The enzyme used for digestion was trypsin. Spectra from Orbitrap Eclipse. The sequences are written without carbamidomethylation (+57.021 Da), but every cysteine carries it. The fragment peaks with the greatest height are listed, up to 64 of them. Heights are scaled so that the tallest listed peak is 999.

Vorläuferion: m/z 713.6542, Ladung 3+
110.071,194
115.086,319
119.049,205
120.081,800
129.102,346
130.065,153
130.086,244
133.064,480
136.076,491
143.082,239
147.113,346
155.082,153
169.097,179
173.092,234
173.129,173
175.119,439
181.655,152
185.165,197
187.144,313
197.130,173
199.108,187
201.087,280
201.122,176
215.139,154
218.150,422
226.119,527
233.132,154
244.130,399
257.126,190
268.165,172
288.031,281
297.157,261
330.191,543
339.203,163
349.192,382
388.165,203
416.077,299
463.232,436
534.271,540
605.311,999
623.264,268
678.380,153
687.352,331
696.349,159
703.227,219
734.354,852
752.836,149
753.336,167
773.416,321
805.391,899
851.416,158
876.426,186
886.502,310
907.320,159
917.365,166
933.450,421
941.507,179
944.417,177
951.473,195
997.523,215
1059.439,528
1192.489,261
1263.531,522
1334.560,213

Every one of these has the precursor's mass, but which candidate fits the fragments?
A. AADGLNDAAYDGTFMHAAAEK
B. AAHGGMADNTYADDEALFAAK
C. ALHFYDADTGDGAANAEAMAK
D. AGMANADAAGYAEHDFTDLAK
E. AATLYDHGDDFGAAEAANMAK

E, namely AATLYDHGDDFGAAEAANMAK.

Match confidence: 99%
Assigned peaks: y1 at 147.113, y2 at 218.150, y3 at 349.192, y4 at 463.232, y5 at 534.271, y6 at 605.311, y7 at 734.354, y8 at 805.391, y9 at 876.426, y10 at 933.450, y15^2+ at 752.836, b2 at 143.082, b3 at 244.130, b9 at 944.417, b10 at 1059.439, b12 at 1263.531, b13 at 1334.560, y1-H2O at 129.102, y1-NH3 at 130.086, y2-NH3 at 201.122, b3-H2O at 226.119, b4-H2O at 339.203, b12-H2O^2+ at 623.264, a2 at 115.086, int AT-H2O at 155.082, int AT at 173.092, int TL-CO at 187.144, int TL-H2O at 197.130, int AE at 201.087, int TL at 215.139, int AAN at 257.126, int AANM at 388.165, immonium H at 110.071, immonium F at 120.081, immonium Y at 136.076, y15^2+ M+1 at 753.336